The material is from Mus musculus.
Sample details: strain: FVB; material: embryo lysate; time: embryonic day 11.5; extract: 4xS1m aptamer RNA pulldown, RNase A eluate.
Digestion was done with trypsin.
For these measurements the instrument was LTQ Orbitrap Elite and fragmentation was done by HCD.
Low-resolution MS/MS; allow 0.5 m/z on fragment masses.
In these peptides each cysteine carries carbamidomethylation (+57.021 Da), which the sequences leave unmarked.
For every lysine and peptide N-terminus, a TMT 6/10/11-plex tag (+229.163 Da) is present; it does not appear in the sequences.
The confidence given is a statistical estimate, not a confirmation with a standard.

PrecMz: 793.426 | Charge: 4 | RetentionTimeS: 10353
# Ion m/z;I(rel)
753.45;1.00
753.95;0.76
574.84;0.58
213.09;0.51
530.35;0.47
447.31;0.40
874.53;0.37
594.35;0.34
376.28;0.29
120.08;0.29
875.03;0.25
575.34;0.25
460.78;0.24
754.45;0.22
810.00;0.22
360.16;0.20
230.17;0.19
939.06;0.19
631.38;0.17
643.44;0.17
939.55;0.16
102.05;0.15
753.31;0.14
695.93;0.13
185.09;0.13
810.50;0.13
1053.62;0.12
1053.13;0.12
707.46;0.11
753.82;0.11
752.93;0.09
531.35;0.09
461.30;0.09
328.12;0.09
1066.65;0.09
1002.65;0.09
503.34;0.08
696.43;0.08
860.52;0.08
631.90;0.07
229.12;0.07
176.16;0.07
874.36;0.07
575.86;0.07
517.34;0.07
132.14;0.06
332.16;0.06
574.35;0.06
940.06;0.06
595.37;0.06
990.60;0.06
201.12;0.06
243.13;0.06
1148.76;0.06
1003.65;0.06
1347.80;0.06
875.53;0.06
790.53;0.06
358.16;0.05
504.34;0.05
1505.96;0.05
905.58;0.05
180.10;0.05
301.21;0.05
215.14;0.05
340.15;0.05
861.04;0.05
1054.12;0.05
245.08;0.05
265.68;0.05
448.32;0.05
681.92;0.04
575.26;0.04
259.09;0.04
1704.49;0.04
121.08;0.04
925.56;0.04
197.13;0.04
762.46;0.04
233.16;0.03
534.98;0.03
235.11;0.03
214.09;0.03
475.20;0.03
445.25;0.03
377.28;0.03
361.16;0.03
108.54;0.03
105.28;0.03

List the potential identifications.
1) AFKDIDIEDLEELDPDFIM(ox)AK, 99%

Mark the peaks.
120.08 immonium F
301.21 b1
376.28 y1
377.28 y1 13C
447.31 y2
460.78 b4(2+)
517.34 b5(2+)
574.84 b6(2+)
594.35 y3
595.37 y3 13C
631.38 b7(2+)
695.93 b8(2+)
707.46 y4
753.45 b9(2+)
810.00 b10(2+)
874.53 b11(2+)
939.06 b12(2+)
1053.13 b14(2+)
1066.65 y7
1148.76 b6
1505.96 b9

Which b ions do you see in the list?
b1, b4, b5, b6, b7, b8, b9, b10, b11, b12 and b14.

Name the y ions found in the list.
y1, y2, y3, y4 and y7.

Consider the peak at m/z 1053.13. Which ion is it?
That peak, m/z 1053.13, is b14(2+): the first 14 residues (AFKDIDIEDLEELD), charge 2+.

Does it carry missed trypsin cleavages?
The enzyme failed to cut after K3, giving a count of 1.